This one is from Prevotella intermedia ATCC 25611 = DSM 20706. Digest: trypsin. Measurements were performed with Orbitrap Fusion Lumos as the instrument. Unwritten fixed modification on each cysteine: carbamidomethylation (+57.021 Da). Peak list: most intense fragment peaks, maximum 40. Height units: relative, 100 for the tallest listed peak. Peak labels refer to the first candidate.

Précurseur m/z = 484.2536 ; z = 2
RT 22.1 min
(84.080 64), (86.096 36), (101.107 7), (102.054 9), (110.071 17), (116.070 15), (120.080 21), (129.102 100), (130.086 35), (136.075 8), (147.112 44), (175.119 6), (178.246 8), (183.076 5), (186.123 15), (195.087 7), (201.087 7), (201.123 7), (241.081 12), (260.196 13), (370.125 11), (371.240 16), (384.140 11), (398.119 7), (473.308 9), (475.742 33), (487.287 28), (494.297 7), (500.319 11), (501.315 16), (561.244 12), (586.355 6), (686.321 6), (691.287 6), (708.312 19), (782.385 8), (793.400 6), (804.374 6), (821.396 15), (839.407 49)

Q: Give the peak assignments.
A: imm K-NH3 at 84.080, imm L/I at 86.096, a1 at 101.107, imm F at 120.080, y1-H2O at 129.102, y1-NH3 at 130.086, y1 at 147.112, b2 at 186.123, y2 at 260.196, prec-NH3++ at 475.742, y4 at 494.297, b5 at 561.244, b6-NH3 at 691.287, b6 at 708.312, y6 at 782.385, a7 at 793.400, b7-NH3 at 804.374, b7 at 821.396, y7 at 839.407

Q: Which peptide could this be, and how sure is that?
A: {"KGQCSFLK": "99%"}